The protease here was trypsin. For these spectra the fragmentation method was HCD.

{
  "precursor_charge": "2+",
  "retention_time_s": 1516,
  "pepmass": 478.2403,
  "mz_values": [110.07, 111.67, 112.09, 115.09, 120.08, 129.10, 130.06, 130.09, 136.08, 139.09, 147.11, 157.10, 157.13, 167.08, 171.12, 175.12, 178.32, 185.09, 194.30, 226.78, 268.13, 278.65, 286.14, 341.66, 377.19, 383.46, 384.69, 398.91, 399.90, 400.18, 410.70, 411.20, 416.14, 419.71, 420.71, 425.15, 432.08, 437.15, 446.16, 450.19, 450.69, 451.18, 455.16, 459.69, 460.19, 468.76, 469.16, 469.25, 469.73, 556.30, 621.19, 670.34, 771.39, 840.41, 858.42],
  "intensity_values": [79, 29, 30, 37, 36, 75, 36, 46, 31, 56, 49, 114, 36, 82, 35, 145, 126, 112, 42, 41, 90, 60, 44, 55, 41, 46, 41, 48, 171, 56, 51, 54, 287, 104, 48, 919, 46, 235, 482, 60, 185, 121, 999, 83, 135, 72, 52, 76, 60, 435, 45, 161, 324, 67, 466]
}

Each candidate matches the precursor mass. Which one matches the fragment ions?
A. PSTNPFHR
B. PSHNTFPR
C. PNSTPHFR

Selected: A, PSTNPFHR. Count the b and y ions that match: 9 for A, 4 for B and 5 for C.

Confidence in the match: 99%
Annotation: 110.07 = immonium H | 112.09 = immonium R-NH3 | 120.08 = immonium F | 157.10 = a2+ | 167.08 = b2-H2O+ | 175.12 = y1+ | 185.09 = b2+ | 268.13 = b3-H2O+ | 278.65 = y4++ | 286.14 = b3+ | 377.19 = y6-H2O++ | 400.18 = b4+ | 420.71 = y7-H2O++ | 469.73 = p-NH3++ | 556.30 = y4+ | 670.34 = y5+ | 771.39 = y6+ | 840.41 = y7-H2O+ | 858.42 = y7+